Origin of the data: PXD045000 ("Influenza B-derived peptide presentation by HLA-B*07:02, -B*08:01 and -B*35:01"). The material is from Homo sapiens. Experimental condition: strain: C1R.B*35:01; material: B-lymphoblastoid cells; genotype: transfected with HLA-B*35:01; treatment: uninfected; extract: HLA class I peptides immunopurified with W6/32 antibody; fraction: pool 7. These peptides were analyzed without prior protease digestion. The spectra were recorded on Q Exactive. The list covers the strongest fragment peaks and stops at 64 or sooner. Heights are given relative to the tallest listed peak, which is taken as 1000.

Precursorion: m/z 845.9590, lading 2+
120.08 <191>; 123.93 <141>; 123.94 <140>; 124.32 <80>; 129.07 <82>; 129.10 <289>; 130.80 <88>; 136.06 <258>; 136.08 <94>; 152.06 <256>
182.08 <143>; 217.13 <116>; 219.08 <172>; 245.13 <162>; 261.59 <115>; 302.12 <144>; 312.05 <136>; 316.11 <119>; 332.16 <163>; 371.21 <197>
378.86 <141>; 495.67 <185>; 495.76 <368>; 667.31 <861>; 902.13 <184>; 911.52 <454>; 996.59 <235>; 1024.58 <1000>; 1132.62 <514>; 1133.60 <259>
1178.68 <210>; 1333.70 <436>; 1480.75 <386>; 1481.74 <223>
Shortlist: {"IPFSNPRVLPGPFSY": "99%"}
Calculated monoisotopic mass: 1689.8879 Da; Error: +9.2 ppm; Explained intensity: 58%; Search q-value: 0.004; Protein: NACHT, LRR and PYD domains-containing protein 2 (NLRP2, Q9NX02); Position in protein: 193-207; Order not fixed by the main ion series: I1-P2, S4-N5, P6-V8, P10-G11, P12-S14
Ion assignments:
- 182.08: y1
- 667.31: y6
- 1132.62: y10
- 1333.70: y12
- 1480.75: y13
- 911.52: b8
- 1024.58: b9
- 1178.68: b11
- 996.59: a9
- 217.13: int(PF-CO)
- 245.13: int(PF)
- 332.16: int(PFS)
- 120.08: imm F
- 136.08: imm Y